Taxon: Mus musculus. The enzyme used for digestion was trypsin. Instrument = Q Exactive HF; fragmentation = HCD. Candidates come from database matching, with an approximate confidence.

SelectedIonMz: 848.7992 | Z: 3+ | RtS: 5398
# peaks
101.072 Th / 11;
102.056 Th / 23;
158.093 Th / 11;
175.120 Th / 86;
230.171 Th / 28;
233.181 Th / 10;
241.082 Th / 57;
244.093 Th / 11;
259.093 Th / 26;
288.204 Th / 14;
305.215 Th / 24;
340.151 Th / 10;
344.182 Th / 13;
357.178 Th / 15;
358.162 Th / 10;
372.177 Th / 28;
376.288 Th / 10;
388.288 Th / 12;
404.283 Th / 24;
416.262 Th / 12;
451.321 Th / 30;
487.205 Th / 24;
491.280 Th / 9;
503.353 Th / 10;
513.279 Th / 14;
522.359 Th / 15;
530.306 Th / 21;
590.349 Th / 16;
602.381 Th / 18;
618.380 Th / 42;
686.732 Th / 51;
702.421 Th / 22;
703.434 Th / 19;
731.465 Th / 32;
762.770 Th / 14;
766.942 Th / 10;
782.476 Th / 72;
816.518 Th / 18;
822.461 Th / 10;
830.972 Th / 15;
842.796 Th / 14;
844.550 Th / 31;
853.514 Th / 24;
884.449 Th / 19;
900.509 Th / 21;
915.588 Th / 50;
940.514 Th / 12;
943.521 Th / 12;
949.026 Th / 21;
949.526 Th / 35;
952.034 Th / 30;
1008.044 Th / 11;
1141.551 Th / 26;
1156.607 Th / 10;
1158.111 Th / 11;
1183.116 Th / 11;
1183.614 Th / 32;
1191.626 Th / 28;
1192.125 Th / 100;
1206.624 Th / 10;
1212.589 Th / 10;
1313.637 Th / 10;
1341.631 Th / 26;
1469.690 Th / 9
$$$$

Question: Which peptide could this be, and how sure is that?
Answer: (ac)-SELDQLRQEAEQLK(tmtpro)NQIR (99%)

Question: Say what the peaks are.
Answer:
immonium Q	101.072
a1	102.056
y1-NH3	158.093
y1	175.120
b2-H2O	241.082
b2	259.093
y2	288.204
cleaved tag	305.215
int ELD-H2O	340.151
a3	344.182
int LDQ	357.178
int ELD	358.162
b3	372.177
y3	416.262
b4	487.205
y4-NH3	513.279
y4	530.306
y7++	602.381
y9++	702.421
y16+++	762.770
y10++	766.942
y11-NH3++	822.461
y11++	830.972
precursor-H2O+++	842.796
b7	884.449
y12-NH3++	900.509
b14++	1008.044
b9	1141.551
b10	1212.589
a11	1313.637
b11	1341.631
b12	1469.690
Another precursor seems to contribute: (tmtpro)-VVDLLAPYAK(tmtpro) (2+, m/z 849.03): y1 451.321, b2 503.353, y2 522.359, b3 618.380, b4 731.465, y4 782.476, b5 844.550, y5 853.514, b6 915.588